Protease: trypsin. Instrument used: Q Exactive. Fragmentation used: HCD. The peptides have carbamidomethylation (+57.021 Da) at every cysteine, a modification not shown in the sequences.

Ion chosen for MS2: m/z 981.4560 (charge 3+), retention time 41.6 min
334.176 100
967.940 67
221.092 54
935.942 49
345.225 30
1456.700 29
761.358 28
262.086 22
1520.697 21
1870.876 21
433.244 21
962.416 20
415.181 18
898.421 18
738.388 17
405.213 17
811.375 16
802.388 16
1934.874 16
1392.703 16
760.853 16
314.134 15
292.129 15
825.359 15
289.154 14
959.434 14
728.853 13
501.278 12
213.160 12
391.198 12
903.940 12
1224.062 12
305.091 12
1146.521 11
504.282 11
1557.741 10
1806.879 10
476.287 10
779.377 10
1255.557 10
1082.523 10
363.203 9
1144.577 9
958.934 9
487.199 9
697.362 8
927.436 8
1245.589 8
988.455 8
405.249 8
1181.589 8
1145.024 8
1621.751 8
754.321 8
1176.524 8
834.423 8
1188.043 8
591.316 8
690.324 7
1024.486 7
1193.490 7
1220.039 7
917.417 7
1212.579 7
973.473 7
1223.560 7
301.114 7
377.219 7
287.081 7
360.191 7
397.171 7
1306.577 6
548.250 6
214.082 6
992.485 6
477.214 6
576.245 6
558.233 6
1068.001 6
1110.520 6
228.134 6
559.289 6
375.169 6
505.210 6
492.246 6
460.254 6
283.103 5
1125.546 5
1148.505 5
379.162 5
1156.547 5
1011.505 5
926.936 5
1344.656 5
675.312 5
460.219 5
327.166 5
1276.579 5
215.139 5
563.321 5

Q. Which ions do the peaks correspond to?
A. y3+ +AVR 345.225; y4+ +D 460.254; y6+ +M(ox)M(ox) 754.321; y7+ +A 825.359; y8+ +H 962.416; y11+ +SNI 1276.579; y13+ +PF 1520.697; y13++ 760.853; y14+ +T 1621.751; y14++ 811.375; y17+ +PTD 1934.874; y17++ 967.940; y18++ +L 1024.486; y19++ +S 1068.001; y21++ +GC 1176.524; y22++ +S 1220.039; y23++ +A 1255.557; b2+ +GY 221.092; b3+ +I 334.176; b4+ +V 433.244; b5+ +A 504.282; b6+ +S 591.316; y6-CH4SO+ 690.324; y7-CH4SO+ 761.358; y8-CH4SO+ 898.421; y9-CH4SO+ 1011.505; y10-CH4SO+ 1125.546; y11-CH4SO+ 1212.579; y13-CH4SO+ 1456.700; y13-CH4SO++ 728.853; y14-CH4SO+ 1557.741; y14-CH4SO++ 779.377; y17-CH4SO+ 1870.876; y17-CH4SO++ 935.942; y17-H2O++ 958.934; y17-NH3++ 959.434; y18-CH4SO++ 992.485; y22-CH4SO++ 1188.043; y23-CH4SO++ 1223.560; a4+ 405.249; a5+ 476.287; a6+ 563.321; int SGC-H2O 287.081; int SGC 305.091; int PTD 314.134; int PTDT 415.181; int PFSNI 559.289; y23-CH4SO++ iso1 1224.062

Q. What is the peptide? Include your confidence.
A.
  GYIVASGCSLPTDTPFSNIHAM(ox)M(ox)DAVR (prob. 0.99)

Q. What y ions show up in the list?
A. y3, y4, y6, y7, y8, y11, y13, y14, y17, y18, y19, y21, y22 and y23.